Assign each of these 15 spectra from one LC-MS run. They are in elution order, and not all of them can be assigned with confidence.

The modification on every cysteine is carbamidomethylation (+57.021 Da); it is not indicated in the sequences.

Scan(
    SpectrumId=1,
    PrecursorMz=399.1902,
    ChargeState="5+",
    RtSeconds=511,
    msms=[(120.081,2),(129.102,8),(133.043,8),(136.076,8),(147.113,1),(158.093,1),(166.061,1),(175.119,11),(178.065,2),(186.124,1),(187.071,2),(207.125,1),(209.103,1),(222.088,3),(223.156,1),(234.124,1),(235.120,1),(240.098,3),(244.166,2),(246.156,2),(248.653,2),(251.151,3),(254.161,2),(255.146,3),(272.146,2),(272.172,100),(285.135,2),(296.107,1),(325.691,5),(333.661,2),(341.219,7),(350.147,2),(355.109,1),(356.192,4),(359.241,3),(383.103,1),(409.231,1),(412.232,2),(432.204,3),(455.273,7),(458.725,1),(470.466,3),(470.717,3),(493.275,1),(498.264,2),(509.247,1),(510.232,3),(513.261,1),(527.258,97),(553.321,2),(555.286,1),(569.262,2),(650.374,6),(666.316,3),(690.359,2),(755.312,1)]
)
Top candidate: LHAQYRPYHCPHCPR (90%)
Cleavages seen: 6 of 14; Order not shown by the fragments: L1-H2, A3-C10
Marked peaks:
133.043 → imm. C(cam)
136.076 → imm. Y
158.093 → y1-NH3
175.119 → y1
207.125 → int. PH-CO
209.103 → int. HA
223.156 → a2
235.120 → int. PH
251.151 → b2
254.161 → y2-H2O
255.146 → y2-NH3
272.172 → y2
285.135 → y4++
333.661 → y5++
432.204 → y3
569.262 → y4
666.316 → y5

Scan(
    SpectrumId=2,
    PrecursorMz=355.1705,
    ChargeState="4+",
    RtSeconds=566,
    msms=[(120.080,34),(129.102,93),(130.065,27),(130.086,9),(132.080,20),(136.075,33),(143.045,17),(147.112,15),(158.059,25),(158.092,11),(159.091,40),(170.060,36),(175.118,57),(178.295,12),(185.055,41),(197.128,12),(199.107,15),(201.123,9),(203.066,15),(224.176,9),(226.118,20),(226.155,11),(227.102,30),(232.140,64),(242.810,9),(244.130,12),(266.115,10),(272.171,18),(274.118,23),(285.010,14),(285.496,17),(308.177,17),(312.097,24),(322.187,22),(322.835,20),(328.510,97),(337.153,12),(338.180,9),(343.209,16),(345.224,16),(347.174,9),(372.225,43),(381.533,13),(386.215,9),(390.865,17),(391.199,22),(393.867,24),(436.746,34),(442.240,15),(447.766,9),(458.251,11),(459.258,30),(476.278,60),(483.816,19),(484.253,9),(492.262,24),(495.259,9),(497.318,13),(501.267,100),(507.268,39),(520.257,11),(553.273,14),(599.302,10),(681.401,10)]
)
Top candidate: DDWEEKRHFR (99%)
Cleavages seen: 6 of 9; Order not shown by the fragments: D1-W3, R7-H8
Marked peaks:
120.080 → imm. F
158.092 → y1-NH3
159.091 → imm. W
175.118 → y1
203.066 → a2
308.177 → y4++
322.187 → y2
372.225 → y5++
436.746 → y6++
492.262 → y7-H2O++
501.267 → y7++

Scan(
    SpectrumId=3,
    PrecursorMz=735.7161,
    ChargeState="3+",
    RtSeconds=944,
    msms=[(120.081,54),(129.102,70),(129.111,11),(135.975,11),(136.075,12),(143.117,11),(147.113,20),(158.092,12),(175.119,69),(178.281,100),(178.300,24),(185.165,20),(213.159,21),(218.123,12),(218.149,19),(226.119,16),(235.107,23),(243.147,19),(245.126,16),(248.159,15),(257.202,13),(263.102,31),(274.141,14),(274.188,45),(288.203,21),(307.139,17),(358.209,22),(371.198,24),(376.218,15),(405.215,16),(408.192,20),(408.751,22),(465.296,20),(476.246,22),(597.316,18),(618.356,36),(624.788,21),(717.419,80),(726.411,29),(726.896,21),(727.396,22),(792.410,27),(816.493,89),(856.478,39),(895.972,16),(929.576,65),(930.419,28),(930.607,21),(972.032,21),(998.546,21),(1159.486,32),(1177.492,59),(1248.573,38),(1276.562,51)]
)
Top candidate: FDAERPVDCSVIVVNKQTK (99%)
Cleavages seen: 10 of 18; Order not shown by the fragments: F1-D2, A3-D8, C9-S10, N15-K16
Marked peaks:
120.081 → imm. F
129.102 → y1-H2O
147.113 → y1
185.165 → int. VI-CO
213.159 → int. VI
235.107 → a2
243.147 → int. NK
248.159 → y2
263.102 → b2
358.209 → y3-H2O
376.218 → y3
408.751 → y7++
465.296 → y8++
618.356 → y5
717.419 → y6
816.493 → y7
929.576 → y8
930.419 → b8
972.032 → y17++
1159.486 → b10-H2O
1177.492 → b10
1248.573 → a11
1276.562 → b11

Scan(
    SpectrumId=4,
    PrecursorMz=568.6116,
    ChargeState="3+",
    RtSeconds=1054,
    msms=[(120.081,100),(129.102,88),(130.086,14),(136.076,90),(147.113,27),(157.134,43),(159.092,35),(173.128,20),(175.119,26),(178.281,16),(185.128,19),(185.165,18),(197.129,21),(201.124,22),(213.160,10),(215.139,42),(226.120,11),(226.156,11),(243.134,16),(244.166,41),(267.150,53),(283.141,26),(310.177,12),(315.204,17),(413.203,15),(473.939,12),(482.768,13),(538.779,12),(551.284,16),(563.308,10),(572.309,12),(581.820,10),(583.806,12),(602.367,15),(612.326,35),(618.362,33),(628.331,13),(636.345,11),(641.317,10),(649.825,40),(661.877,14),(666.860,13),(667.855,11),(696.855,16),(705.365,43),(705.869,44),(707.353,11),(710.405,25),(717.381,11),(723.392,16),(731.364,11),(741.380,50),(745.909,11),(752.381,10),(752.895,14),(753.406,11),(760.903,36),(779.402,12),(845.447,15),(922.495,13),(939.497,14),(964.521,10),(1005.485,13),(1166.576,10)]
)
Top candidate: EIYPGQFQPSLCHK (90%)
Cleavages seen: 4 of 13; Order not shown by the fragments: E1-I2, P4-Q8, P9-H13
Marked peaks:
120.081 → imm. F
129.102 → y1-H2O
130.086 → y1-NH3
136.076 → imm. Y
147.113 → y1
215.139 → a2
243.134 → b2
267.150 → y2-NH3
283.141 → int. PGQ
641.317 → y11-NH3++
649.825 → y11++
731.364 → y12++
741.380 → y6

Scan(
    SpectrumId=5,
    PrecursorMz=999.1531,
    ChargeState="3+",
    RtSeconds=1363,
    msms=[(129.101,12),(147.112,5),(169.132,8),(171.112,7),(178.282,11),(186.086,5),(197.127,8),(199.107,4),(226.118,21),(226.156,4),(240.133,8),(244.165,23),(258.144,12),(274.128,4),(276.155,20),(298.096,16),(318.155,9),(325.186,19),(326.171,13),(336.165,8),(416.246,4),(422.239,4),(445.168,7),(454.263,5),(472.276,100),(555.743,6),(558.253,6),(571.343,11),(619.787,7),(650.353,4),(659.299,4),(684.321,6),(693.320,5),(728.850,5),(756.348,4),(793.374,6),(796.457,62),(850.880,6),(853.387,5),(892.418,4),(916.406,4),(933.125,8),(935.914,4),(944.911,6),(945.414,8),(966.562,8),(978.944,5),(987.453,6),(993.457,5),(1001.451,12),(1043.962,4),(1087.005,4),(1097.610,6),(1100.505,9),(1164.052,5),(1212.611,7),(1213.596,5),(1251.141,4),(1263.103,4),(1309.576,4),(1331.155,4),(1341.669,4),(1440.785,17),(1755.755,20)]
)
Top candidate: TPHCFLTGHGAEKFAEDMGIPQVPVEK (99%)
Cleavages seen: 13 of 26; Order not shown by the fragments: T1-P2, C4-L6, T7-A15, P21-Q22, P24-V25
Marked peaks:
129.101 → y1-H2O
147.112 → y1
169.132 → int. VP-CO
171.112 → a2
197.127 → int. VP
199.107 → b2
226.118 → int. PQ
258.144 → y2-H2O
276.155 → y2
298.096 → int. HC
318.155 → b3-H2O
325.186 → int. PQV
326.171 → int. PVE
336.165 → b3
422.239 → int. PQVP
454.263 → y4-H2O
472.276 → y4
571.343 → y5
650.353 → int. PQVPVE
756.348 → b6
796.457 → y7
892.418 → b16++
966.562 → y9
1043.962 → b19++
1097.610 → y10
1100.505 → b20++
1212.611 → y11
1341.669 → y12

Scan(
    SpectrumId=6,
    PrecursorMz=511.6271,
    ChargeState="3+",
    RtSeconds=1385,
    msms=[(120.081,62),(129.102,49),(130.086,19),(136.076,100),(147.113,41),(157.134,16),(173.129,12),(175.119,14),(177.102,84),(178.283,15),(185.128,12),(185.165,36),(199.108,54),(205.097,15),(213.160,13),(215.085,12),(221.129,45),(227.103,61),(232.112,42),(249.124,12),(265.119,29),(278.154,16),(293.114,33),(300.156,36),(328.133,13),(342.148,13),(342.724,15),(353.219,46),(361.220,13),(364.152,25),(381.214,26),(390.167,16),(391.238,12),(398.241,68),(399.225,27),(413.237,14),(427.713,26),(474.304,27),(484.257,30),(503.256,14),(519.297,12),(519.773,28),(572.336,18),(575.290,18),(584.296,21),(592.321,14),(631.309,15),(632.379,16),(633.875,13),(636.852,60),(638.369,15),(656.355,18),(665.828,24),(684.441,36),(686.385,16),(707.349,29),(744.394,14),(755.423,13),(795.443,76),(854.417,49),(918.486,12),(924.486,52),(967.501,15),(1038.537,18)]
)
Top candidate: TFEEKLTPLLSVR (90%)
Cleavages seen: 5 of 12; Order not shown by the fragments: T1-F2, E3-T7, P8-L9, S11-V12
Marked peaks:
120.081 → imm. F
175.119 → y1
221.129 → a2
249.124 → b2
342.724 → y6++
361.220 → y3
474.304 → y4
633.875 → y11-H2O++
684.441 → y6
Likely also present: GFYEALFDGHPPGK (3+), giving y1 147.113, b2 205.097, y4 398.241, y6 592.321, y7 707.349, y8 854.417, y9 967.501, y10 1038.537

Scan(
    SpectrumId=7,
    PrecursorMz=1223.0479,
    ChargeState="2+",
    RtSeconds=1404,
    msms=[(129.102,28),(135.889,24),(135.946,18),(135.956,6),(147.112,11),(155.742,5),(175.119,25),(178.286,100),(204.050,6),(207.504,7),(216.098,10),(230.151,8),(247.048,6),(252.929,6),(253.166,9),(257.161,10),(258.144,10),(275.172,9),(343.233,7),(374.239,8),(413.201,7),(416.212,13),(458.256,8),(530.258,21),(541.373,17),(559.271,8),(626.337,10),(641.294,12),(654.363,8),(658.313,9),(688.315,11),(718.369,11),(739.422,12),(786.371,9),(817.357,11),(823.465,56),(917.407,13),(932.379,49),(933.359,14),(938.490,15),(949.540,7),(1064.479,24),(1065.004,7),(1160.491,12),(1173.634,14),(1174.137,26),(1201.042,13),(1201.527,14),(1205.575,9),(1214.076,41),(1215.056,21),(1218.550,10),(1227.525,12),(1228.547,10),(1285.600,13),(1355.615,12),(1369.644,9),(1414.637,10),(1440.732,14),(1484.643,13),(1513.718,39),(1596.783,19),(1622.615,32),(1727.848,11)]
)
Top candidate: IRCEEEDVEMSEDAYTVLTR (90%)
Cleavages seen: 9 of 19; Order not shown by the fragments: I1-E4, M10-E12, A14-T19
Marked peaks:
175.119 → y1
253.166 → b2-NH3
413.201 → b3-NH3
559.271 → b4
688.315 → b5
817.357 → b6
823.465 → y7
932.379 → b7
938.490 → y8
1160.491 → b9
1285.600 → y11
1414.637 → y12
1513.718 → y13
1622.615 → b13

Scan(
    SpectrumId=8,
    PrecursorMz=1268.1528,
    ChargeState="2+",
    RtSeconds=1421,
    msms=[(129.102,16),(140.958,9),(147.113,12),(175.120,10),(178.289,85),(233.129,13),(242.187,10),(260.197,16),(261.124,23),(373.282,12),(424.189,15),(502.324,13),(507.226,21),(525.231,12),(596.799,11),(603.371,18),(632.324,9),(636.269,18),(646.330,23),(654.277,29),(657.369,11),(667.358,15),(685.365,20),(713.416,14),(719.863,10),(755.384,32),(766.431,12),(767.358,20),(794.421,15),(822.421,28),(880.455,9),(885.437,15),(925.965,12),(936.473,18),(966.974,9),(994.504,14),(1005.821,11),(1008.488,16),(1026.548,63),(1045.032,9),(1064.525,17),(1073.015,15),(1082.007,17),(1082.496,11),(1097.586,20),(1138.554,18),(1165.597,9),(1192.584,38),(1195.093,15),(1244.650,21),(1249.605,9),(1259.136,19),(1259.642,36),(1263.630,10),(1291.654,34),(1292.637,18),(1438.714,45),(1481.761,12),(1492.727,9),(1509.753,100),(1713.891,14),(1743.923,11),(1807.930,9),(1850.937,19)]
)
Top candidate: FVSLTHHNQQVFAPYYTEILK (99%)
Cleavages seen: 16 of 20; Order not shown by the fragments: F1-L4, P14-Y15
Marked peaks:
129.102 → y1-H2O
147.113 → y1
233.129 → int. PY-CO
242.187 → y2-H2O
260.197 → y2
261.124 → int. PY
373.282 → y3
424.189 → int. PYY
502.324 → y4
525.231 → int. PYYT
596.799 → b10++
603.371 → y5
646.330 → b11++
654.277 → int. PYYTE
657.369 → a6
667.358 → b6-H2O
685.365 → b6
719.863 → b12++
755.384 → b13++
766.431 → y6
767.358 → int. PYYTEI
822.421 → b7
885.437 → b15++
925.965 → y15++
936.473 → b8
966.974 → b16++
994.504 → y16++
1008.488 → b17-H2O++
1026.548 → y8
1045.032 → y17++
1064.525 → b9
1073.015 → b18-H2O++
1082.007 → b18++
1097.586 → y9
1138.554 → b19++
1192.584 → b10
1195.093 → b20++
1244.650 → y10
1259.136 → p-H2O++
1259.642 → p-NH3++
1291.654 → b11
1438.714 → b12
1481.761 → a13
1492.727 → b13-NH3
1509.753 → b13
1713.891 → y14
1850.937 → y15

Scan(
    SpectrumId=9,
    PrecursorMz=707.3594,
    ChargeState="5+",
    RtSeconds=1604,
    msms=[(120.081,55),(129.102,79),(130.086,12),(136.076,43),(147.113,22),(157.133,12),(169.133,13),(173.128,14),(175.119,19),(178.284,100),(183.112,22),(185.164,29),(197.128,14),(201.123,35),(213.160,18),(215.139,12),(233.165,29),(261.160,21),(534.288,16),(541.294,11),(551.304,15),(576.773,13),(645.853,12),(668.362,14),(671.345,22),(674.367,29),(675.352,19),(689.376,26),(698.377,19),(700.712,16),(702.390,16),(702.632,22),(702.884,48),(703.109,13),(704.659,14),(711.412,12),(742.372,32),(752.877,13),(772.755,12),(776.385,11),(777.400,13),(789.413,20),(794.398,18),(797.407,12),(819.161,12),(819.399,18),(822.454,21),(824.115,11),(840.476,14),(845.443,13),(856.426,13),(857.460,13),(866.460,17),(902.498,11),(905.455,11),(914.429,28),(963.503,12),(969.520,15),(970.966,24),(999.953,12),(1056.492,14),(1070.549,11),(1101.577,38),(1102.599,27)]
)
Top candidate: FLVHNVKELEVLLMCNKSYCAEIAHNVSSK (60%)
Marked peaks:
120.081 → imm. F
129.102 → y1-H2O
130.086 → y1-NH3
136.076 → imm. Y
147.113 → y1
233.165 → a2
261.160 → b2
534.288 → y5
671.345 → y6
704.659 → y18+++
711.412 → b12++
999.953 → y17++
1056.492 → y18++

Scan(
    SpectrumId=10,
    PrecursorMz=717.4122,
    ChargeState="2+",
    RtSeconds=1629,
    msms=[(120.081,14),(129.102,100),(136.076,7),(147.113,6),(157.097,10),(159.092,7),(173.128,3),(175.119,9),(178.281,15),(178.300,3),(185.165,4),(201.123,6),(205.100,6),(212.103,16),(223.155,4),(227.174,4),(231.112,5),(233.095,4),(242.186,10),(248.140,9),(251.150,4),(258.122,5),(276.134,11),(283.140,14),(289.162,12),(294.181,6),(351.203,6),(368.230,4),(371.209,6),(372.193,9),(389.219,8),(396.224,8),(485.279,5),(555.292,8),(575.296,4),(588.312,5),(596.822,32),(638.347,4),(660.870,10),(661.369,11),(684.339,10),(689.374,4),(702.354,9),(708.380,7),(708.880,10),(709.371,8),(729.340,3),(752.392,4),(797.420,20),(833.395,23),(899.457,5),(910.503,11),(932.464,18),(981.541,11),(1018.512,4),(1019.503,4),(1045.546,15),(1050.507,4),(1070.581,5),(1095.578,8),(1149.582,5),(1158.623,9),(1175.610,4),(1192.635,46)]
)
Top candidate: IKPNAILENFFK (99%)
Cleavages seen: 10 of 11; Order not shown by the fragments: N9-F10
Marked peaks:
120.081 → imm. F
129.102 → y1-H2O
147.113 → y1
242.186 → b2
283.140 → int. PNA
294.181 → y2
396.224 → int. PNAI
555.292 → y4
588.312 → y10-NH3++
596.822 → y10++
638.347 → int. PNAILE
660.870 → y11++
661.369 → y11++ iso1
684.339 → y5
797.420 → y6
910.503 → y7
981.541 → y8
1095.578 → y9
1175.610 → y10-NH3
1192.635 → y10
Likely also present: QFILVMNALDNR (2+), giving y1 175.119, b2 276.134, y2 289.162, b3 389.219, y6 702.354, y7 833.395, y8 932.464, y9 1045.546, y10 1158.623

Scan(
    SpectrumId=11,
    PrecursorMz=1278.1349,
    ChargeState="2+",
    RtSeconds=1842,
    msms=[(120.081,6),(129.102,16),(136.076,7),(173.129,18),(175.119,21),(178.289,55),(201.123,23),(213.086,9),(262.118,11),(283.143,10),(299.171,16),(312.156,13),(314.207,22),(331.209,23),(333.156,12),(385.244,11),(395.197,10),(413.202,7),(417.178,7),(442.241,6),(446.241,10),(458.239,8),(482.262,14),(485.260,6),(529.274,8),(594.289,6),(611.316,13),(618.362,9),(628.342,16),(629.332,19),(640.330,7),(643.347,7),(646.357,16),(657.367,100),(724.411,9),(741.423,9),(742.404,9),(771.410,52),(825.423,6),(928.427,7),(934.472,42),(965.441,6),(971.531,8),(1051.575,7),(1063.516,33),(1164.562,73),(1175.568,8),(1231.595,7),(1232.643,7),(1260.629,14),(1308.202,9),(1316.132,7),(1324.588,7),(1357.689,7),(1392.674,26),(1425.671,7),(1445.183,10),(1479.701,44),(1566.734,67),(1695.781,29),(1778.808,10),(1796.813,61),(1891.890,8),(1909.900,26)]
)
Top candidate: TVLANFLTESSDITEYNPTQGVR (99%)
Cleavages seen: 16 of 22; Order not shown by the fragments: T1-V2, N5-F6, D12-I13, P18-Q20, G21-V22
Marked peaks:
120.081 → imm. F
136.076 → imm. Y
173.129 → a2
175.119 → y1
201.123 → b2
262.118 → int. NF
299.171 → int. LAN
314.207 → b3
331.209 → y3
333.156 → int. ANF
385.244 → b4
442.241 → y4-NH3
446.241 → int. LANF
482.262 → b5-NH3
618.362 → a6
628.342 → b6-H2O
629.332 → b6-NH3
646.357 → b6
657.367 → y6
741.423 → b7-H2O
771.410 → y7
934.472 → y8
1063.516 → y9
1164.562 → y10
1392.674 → y12
1479.701 → y13
1566.734 → y14
1695.781 → y15
1778.808 → y16-H2O
1796.813 → y16
1891.890 → y17-H2O
1909.900 → y17

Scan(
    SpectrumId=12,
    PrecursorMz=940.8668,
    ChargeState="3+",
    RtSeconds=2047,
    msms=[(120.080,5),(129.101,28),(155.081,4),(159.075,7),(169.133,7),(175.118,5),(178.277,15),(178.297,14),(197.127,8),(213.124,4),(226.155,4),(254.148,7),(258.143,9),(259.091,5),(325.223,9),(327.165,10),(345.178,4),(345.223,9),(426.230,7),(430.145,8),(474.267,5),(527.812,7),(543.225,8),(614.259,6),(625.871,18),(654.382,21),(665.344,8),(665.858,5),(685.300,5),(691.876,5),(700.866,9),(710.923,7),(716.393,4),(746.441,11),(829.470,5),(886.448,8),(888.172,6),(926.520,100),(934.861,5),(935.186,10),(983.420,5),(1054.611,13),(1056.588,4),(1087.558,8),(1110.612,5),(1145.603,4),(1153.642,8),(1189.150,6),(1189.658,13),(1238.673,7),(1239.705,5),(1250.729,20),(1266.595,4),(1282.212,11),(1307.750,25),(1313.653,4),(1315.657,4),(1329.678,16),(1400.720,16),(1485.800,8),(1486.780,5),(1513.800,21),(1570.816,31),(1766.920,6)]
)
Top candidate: SAVSVASLRSELEALGPVKPILEELGR (99%)
Cleavages seen: 17 of 26; Order not shown by the fragments: S1-A2, S7-E11, L12-E13, P17-V18, L22-E23, L25-G26
Marked peaks:
155.081 → int. GP
159.075 → b2
169.133 → int. PV-CO
175.118 → y1
197.127 → int. PV
226.155 → int. KP
254.148 → int. GPV
258.143 → b3
259.091 → int. EE
325.223 → int. PVK
327.165 → b4-H2O
345.178 → b4
345.223 → y3
426.230 → b5-H2O
474.267 → y4
527.812 → y9++
625.871 → y11++
654.382 → y12++
665.344 → b13++
691.876 → b14-H2O++
700.866 → b14++
710.923 → y13++
716.393 → y6
746.441 → y14++
829.470 → y7
888.172 → y25+++
926.520 → y8
934.861 → p-H2O+++
935.186 → p-NH3+++
1054.611 → y9
1087.558 → b11
1153.642 → y21++
1189.150 → y22++
1189.658 → y22++ iso1
1238.673 → b24++
1250.729 → y11
1282.212 → y24++
1307.750 → y12
1329.678 → b13
1400.720 → b14
1513.800 → b15
1570.816 → b16
1766.920 → b18

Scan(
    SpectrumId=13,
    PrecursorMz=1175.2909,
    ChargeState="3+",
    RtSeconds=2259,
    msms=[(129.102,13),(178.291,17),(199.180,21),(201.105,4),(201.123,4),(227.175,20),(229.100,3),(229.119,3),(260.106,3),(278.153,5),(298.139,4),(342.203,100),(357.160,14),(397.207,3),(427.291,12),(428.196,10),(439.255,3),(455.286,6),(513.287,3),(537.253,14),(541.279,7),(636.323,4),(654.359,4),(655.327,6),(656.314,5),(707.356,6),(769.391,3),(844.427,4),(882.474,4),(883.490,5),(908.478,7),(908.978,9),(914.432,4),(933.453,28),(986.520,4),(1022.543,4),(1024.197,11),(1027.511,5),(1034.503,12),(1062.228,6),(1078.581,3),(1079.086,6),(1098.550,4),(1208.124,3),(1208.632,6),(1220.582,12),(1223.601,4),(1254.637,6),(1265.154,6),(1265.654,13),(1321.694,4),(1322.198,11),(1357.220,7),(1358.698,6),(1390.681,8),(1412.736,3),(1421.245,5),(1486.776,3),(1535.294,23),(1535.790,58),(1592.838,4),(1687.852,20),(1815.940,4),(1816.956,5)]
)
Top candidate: LLDLPMQALNCVLAGVKPSLGIWTPEAVCVMK (99%)
Cleavages seen: 21 of 31; Order not shown by the fragments: C11-V12, L13-A14, G15-V16, P18-L20, G21-I22, P25-E26, C29-V30, M31-K32
Marked peaks:
129.102 → y1-H2O
199.180 → a2
201.105 → int. PM-CO
201.123 → int. SL
227.175 → b2
229.100 → int. PM
229.119 → int. LD
260.106 → int. MQ
278.153 → y2
298.139 → int. PEA
342.203 → b3
357.160 → int. PMQ
397.207 → int. PEAV
427.291 → a4
428.196 → int. PMQA
439.255 → int. LDLP
455.286 → b4
537.253 → y4
541.279 → int. PMQAL
636.323 → y5
654.359 → int. PSLGIW
655.327 → int. PMQALN
707.356 → y6
844.427 → y15++
882.474 → b8
908.478 → y16++
908.978 → y16++ iso1
933.453 → y8
986.520 → y18++
1034.503 → y9
1078.581 → y20++
1079.086 → y20++ iso1
1208.124 → y22++
1208.632 → y22++ iso1
1220.582 → y10
1265.154 → y23++
1265.654 → y23++ iso1
1321.694 → y24++
1322.198 → y24++ iso1
1357.220 → y25++
1390.681 → y12
1412.736 → y26-NH3++
1421.245 → y26++
1486.776 → y27++
1535.294 → y28++
1535.790 → b14-NH3
1592.838 → b15-NH3
1687.852 → y15
1815.940 → y16
1816.956 → y16 iso1

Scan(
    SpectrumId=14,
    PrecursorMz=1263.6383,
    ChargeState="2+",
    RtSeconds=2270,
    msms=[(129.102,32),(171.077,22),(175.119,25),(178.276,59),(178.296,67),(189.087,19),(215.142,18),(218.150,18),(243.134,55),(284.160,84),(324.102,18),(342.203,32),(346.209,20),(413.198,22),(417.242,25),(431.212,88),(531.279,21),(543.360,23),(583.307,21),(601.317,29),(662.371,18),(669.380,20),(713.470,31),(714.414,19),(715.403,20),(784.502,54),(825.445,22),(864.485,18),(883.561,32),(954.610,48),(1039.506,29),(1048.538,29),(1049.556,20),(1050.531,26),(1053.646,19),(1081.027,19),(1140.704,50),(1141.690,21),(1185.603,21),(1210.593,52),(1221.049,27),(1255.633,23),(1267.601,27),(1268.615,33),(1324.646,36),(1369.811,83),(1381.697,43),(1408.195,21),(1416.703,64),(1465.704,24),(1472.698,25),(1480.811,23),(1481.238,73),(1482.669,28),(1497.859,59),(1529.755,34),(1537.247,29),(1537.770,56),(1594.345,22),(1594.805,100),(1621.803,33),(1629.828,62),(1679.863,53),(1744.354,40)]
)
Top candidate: YCTFNDDIQGTASVAVAGLLAALR (90%)
Cleavages seen: 10 of 23; Order not shown by the fragments: Y1-C2, T3-I8, G10-A12, S13-V14, G18-L19, L20-L23
Marked peaks:
175.119 → y1
324.102 → b2
543.360 → y5
713.470 → y7
784.502 → y8
883.561 → y9
954.610 → y10
1140.704 → y12
1369.811 → y15
1497.859 → y16

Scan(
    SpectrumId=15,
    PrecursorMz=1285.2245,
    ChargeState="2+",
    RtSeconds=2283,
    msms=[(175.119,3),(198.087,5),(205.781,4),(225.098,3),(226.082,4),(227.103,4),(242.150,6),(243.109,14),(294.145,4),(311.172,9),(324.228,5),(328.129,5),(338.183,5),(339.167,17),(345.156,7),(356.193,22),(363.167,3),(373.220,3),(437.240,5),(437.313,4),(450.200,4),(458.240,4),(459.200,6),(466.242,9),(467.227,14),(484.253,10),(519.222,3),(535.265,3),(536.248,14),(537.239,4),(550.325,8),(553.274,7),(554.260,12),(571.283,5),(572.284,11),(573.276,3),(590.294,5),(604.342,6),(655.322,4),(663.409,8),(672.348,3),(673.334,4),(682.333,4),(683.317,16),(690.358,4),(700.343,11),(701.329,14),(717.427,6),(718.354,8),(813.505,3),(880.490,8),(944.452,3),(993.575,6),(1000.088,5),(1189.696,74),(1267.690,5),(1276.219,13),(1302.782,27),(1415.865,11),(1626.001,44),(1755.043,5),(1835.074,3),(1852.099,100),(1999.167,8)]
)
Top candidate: QNLQSFPEPLIIPVLYLTNLTR (99%)
Cleavages seen: 15 of 21; Order not shown by the fragments: Q1-N2, P9-L10, P13-V14, T18-T21
Marked peaks:
175.119 → y1
225.098 → b2-H2O
226.082 → b2-NH3
227.103 → int. PE
242.150 → int. LQ
243.109 → b2
324.228 → int. PLI
338.183 → b3-H2O
339.167 → b3-NH3
345.156 → int. QSF-H2O
356.193 → b3
363.167 → int. QSF
437.240 → int. PEPL
437.313 → int. PLII
466.242 → b4-H2O
467.227 → b4-NH3
484.253 → b4
550.325 → int. PEPLI
553.274 → b5-H2O
554.260 → b5-NH3
571.283 → b5
604.342 → y5
663.409 → int. PEPLII
690.358 → a6
700.343 → b6-H2O
701.329 → b6-NH3
717.427 → y6
718.354 → b6
813.505 → y14++
880.490 → y7
944.452 → b8
993.575 → y8
1000.088 → y17++
1189.696 → y10
1276.219 → p-H2O++
1302.782 → y11
1415.865 → y12
1626.001 → y14
1755.043 → y15
1835.074 → y16-NH3
1852.099 → y16
1999.167 → y17

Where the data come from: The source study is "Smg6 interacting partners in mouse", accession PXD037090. Taxon: Mus musculus. Recorded for this sample: material: chromatoid body from testis; genotype: control (Smg6 floxed, Ngn3-Cre negative); extract: DDX4 immunoprecipitation (chromatoid body isolation). Digestion of the proteins employed trypsin. The instrument in this experiment was LTQ Orbitrap Elite; ions were fragmented by HCD.